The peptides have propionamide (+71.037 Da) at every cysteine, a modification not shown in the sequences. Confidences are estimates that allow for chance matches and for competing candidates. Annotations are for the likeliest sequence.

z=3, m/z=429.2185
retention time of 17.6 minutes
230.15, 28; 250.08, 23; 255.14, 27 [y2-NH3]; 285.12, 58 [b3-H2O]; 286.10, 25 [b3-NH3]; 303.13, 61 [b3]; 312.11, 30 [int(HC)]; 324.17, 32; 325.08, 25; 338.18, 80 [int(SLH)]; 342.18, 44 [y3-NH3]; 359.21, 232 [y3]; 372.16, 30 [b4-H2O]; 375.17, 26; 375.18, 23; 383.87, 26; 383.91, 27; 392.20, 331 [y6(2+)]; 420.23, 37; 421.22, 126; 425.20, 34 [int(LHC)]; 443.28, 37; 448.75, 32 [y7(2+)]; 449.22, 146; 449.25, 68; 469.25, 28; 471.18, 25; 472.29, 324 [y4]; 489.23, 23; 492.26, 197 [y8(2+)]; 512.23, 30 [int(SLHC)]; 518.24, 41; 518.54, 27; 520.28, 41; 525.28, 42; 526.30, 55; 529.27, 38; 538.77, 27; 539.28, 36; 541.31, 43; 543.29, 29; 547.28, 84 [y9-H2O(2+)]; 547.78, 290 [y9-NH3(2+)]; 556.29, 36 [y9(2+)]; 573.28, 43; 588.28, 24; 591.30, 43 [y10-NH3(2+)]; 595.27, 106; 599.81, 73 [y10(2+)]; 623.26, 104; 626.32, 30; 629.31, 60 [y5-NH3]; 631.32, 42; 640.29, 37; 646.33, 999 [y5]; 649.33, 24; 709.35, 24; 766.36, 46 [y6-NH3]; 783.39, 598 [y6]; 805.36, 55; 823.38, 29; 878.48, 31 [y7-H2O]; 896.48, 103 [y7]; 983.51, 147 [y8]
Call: SSQSLHCLSPR (very strong, 99%)
Theoretical neutral mass: 1284.6245 Da | Matched intensity: 72% | Protein: Copine-6 (CPNE6, O95741) | Residues: 322-332 | Organism: Homo sapiens | Measured neutral mass: 1284.634 Da | Order not fixed by the main ion series: S9-R11

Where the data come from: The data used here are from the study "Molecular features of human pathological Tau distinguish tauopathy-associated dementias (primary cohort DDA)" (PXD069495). Organism(s): Homo sapiens. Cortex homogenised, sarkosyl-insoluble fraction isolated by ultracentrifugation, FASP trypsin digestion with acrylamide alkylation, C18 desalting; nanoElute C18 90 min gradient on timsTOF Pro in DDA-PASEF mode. Conditions of this sample: material: cerebral cortex; clinical group: Alzheimer disease; extract: sarkosyl-insoluble fraction. Proteolytic enzyme: trypsin. Acquired on timsTOF Pro.